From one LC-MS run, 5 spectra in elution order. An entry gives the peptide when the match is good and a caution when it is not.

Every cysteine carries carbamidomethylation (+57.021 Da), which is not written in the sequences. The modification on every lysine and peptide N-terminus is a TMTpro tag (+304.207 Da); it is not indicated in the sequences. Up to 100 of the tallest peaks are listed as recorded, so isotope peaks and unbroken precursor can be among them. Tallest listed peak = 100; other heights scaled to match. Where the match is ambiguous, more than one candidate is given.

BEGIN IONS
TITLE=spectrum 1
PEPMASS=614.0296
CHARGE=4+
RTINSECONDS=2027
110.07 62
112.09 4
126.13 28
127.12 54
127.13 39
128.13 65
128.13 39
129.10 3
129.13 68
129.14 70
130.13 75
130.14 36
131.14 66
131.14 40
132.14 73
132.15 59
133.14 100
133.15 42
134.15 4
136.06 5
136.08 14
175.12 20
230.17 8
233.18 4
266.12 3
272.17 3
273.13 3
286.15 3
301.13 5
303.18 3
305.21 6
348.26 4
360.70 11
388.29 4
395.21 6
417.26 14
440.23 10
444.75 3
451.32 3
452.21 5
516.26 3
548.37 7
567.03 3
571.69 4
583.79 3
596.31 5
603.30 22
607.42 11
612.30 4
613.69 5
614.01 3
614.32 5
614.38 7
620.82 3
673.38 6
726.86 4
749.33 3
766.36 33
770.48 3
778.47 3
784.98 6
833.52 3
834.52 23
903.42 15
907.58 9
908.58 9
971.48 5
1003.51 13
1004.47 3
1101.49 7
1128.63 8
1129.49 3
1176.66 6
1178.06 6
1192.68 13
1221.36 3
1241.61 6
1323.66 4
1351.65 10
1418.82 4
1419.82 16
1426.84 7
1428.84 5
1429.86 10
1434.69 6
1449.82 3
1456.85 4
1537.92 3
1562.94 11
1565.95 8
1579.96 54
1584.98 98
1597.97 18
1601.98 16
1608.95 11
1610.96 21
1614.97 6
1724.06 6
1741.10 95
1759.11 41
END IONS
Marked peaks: 110.07 immonium H, 112.09 immonium R-NH3, 126.13 tag reporter, 127.12 tag reporter, 127.13 tag reporter, 128.13 tag reporter, 128.13 tag reporter, 129.13 tag reporter, 129.14 tag reporter, 130.13 tag reporter, 130.14 tag reporter, 131.14 tag reporter, 131.14 tag reporter, 132.14 tag reporter, 132.15 tag reporter, 133.14 tag reporter, 133.15 tag reporter, 134.15 tag reporter, 136.08 immonium Y, 175.12 y1+, 286.15 y2-NH3+, 303.18 y2+, 305.21 whole tag, 360.70 b4++, 395.21 b5-H3PO4++, 440.23 y3+, 444.75 b6-H3PO4++, 452.21 y6++, 583.79 b8-H3PO4++, 603.30 y4+, 612.30 b9-H3PO4++, 726.86 b11-H3PO4++, 749.33 y5-NH3+, 766.36 y5+, 903.42 y6+, 1003.51 b7-H3PO4+, 1004.47 y7+, 1101.49 b7+, 1351.65 b10-H3PO4+
Candidate sequences:
- GRSDS(ph)VDYGQTHYYHQR	0.95
- GRS(ph)DSVDYGQTHYYHQR	0.05
Same sequence; the site is what is uncertain.
Error: +0.4 ppm
Backbone bonds with an ion: 9 of 16

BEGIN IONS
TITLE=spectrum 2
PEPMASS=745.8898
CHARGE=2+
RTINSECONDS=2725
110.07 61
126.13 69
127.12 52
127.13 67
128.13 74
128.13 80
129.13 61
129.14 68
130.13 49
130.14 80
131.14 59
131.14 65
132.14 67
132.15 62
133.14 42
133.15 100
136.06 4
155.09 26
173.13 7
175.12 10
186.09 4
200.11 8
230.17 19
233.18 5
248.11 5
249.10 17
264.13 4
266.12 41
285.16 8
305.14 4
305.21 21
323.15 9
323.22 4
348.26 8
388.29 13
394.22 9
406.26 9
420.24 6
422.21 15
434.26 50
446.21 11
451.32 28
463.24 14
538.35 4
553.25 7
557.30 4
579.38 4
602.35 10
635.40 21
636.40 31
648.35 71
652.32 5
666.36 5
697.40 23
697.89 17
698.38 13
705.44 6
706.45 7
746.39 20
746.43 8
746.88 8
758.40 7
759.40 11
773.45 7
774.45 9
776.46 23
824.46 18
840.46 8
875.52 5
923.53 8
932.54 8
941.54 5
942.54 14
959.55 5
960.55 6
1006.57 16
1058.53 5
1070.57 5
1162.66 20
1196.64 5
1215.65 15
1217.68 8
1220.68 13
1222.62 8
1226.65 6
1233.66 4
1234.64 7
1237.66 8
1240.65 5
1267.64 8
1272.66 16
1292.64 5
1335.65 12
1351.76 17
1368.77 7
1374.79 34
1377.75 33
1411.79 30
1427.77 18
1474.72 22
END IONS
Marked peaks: 126.13 tag reporter, 127.12 tag reporter, 127.13 tag reporter, 128.13 tag reporter, 128.13 tag reporter, 129.13 tag reporter, 129.14 tag reporter, 130.13 tag reporter, 130.14 tag reporter, 131.14 tag reporter, 131.14 tag reporter, 132.14 tag reporter, 132.15 tag reporter, 133.14 tag reporter, 133.15 tag reporter, 305.21 whole tag, 406.26 a1+, 434.26 b1+, 451.32 y1+, 538.35 y2+, 602.35 b3+, 635.40 y3+, 758.40 b5-H3PO4+, 959.55 y7-H3PO4+
Candidate sequences:
- EPASS(ph)PSK	0.65
- EPAS(ph)SPSK	0.25
Same sequence; the site is what is uncertain.

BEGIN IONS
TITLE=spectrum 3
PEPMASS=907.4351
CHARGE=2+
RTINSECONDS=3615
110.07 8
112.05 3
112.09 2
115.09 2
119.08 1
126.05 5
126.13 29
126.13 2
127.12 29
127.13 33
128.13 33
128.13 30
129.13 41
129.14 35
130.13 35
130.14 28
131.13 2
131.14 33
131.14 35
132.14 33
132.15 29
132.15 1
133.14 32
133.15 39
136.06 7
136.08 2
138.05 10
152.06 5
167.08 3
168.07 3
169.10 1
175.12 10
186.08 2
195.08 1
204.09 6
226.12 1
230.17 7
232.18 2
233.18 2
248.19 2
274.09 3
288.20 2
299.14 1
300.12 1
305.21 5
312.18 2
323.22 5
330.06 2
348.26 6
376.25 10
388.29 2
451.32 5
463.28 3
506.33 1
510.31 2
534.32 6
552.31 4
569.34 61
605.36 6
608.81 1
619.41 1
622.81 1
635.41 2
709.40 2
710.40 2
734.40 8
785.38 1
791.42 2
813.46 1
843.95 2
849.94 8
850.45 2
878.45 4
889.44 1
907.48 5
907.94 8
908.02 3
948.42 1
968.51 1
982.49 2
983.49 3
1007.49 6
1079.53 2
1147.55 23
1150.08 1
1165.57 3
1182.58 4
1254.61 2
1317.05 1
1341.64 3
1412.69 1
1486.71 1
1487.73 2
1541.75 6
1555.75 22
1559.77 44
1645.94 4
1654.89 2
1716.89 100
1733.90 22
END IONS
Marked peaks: 112.09 immonium R-NH3, 126.13 tag reporter, 126.13 tag reporter, 127.12 tag reporter, 127.13 tag reporter, 128.13 tag reporter, 128.13 tag reporter, 129.13 tag reporter, 129.14 tag reporter, 130.13 tag reporter, 130.14 tag reporter, 131.13 tag reporter, 131.14 tag reporter, 131.14 tag reporter, 132.14 tag reporter, 132.15 tag reporter, 132.15 tag reporter, 133.14 tag reporter, 133.15 tag reporter, 175.12 y1+, 288.20 y2+, 305.21 whole tag, 348.26 a1+, 376.25 b1+, 463.28 b2+, 506.33 a3+, 534.32 b3+, 552.31 y5-NH3+, 569.34 y5+, 605.36 b4+, 709.40 y7-H3PO4+, 734.40 b5+, 791.42 b6+, 878.45 b7+, 982.49 y10-H3PO4+, 1007.49 b8+, 1147.55 b10-H3PO4+, 1182.58 y12-H3PO4+
Candidate sequences:
- ASAAEGSEAS(ph)PPSLR	0.99
Error: -1.3 ppm
Backbone bonds with an ion: 11 of 14

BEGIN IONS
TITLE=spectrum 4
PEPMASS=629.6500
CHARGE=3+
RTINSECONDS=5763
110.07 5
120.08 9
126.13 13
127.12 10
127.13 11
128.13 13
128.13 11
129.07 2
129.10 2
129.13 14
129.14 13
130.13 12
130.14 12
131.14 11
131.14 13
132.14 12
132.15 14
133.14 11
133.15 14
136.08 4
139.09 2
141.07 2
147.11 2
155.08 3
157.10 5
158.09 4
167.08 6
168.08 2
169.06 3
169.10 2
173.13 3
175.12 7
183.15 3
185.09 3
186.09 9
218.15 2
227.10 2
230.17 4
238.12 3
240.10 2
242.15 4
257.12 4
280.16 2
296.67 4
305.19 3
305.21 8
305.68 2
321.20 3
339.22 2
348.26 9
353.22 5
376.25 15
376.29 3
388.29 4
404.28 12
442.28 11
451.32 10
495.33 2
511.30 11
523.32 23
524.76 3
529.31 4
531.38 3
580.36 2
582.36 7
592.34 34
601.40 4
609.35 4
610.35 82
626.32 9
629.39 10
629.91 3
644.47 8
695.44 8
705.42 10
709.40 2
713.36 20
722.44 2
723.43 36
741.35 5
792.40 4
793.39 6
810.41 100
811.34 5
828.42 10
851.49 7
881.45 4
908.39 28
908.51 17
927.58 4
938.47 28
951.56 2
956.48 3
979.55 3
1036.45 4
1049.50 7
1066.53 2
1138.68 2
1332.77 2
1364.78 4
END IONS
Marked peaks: 120.08 immonium F, 126.13 tag reporter, 127.12 tag reporter, 127.13 tag reporter, 128.13 tag reporter, 128.13 tag reporter, 129.07 internal GA, 129.13 tag reporter, 129.14 tag reporter, 130.13 tag reporter, 130.14 tag reporter, 131.14 tag reporter, 131.14 tag reporter, 132.14 tag reporter, 132.15 tag reporter, 133.14 tag reporter, 133.15 tag reporter, 155.08 internal GP, 157.10 internal PS-CO, 158.09 y1-NH3+, 167.08 internal PS-H2O, 169.10 internal AP, 175.12 y1+, 185.09 internal PS, 186.09 internal QG, 242.15 internal IQ, 257.12 internal QGA, 305.21 whole tag, 348.26 a1+, 376.25 b1+, 442.28 y4+, 495.33 a2+, 511.30 y5-H3PO4+, 523.32 b2+, 582.36 a3+, 592.34 b3-H2O+, 610.35 b3+, 626.32 y6-H3PO4+, 695.44 a4+, 705.42 b4-H2O+, 713.36 y7-H3PO4+, 723.43 b4+, 810.41 y8-H3PO4+, 811.34 y7+, 851.49 b5+, 881.45 y9-H3PO4+, 908.39 y8+, 908.51 b6+, 938.47 y10-H3PO4+, 951.56 a7+, 979.55 b7+, 1036.45 y10+, 1066.53 y11-H3PO4+
Candidate sequences:
- AFSIQGAPSDS(ph)GPLR	0.80
- AFSIQGAPS(ph)DSGPLR	0.20
Same sequence; the site is what is uncertain.

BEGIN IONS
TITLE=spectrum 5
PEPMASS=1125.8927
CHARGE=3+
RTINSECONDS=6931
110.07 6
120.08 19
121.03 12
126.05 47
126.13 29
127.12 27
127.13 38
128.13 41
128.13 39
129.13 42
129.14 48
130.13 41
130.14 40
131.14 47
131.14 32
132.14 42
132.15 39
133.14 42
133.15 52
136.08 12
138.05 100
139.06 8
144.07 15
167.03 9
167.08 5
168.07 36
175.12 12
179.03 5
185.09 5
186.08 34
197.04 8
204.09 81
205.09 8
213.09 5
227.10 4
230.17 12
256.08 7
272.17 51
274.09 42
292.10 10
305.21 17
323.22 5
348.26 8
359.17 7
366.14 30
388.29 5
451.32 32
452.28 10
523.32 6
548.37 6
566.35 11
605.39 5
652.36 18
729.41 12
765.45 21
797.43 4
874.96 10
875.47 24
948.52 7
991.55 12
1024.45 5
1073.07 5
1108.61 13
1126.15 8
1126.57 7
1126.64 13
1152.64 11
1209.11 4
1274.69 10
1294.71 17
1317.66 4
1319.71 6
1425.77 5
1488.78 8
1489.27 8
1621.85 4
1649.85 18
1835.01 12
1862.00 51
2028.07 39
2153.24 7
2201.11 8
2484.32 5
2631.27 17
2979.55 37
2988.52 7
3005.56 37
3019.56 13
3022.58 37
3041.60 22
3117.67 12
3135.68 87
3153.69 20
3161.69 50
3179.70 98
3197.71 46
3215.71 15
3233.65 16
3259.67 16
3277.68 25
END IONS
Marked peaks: 120.08 immonium F, 126.13 tag reporter, 127.12 tag reporter, 127.13 tag reporter, 128.13 tag reporter, 128.13 tag reporter, 129.13 tag reporter, 129.14 tag reporter, 130.13 tag reporter, 130.14 tag reporter, 131.14 tag reporter, 131.14 tag reporter, 132.14 tag reporter, 132.15 tag reporter, 133.14 tag reporter, 133.15 tag reporter, 175.12 y1+, 272.17 y2+, 305.21 whole tag, 452.28 b1+, 523.32 b2+, 652.36 b3+, 765.45 b4+, 874.96 b12++, 991.55 b6+, 1152.64 y11-H3PO4+, 1294.71 b8+, 1317.66 b20-H3PO4++, 1621.85 a11+, 1649.85 b11+, 1862.00 b13+, 2028.07 b15-H3PO4+
Candidate sequences:
- FAELPEFRPEEVLPS(ph)PTLQS(ph)LATSPR	0.55
- FAELPEFRPEEVLPS(ph)PTLQSLATS(ph)PR	0.30
- FAELPEFRPEEVLPS(ph)PT(ph)LQSLATSPR	0.10
Same sequence; the site is what is uncertain.

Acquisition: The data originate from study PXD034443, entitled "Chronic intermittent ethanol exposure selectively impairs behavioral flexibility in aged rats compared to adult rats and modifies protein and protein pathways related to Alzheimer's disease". The sample material stems from Rattus norvegicus. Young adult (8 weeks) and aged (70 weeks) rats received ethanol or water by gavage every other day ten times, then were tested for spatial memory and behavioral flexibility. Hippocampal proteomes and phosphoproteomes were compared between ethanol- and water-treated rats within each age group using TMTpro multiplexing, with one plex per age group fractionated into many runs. Hippocampus homogenized in 8 M urea/HEPES by sonication, reduced with TCEP, alkylated with iodoacetamide, trypsin digested; TMTpro labelled, fractionated, phosphopeptides enriched for phospho runs; analysed on Q Exactive HF. Sample conditions: material: hippocampus; time: aged (70 weeks old at start); extract: phosphopeptide enrichment; tmt mix: ethanol gavage and water gavage rats; fraction: 4. The proteins had been digested by trypsin. Instrument = Q Exactive HF.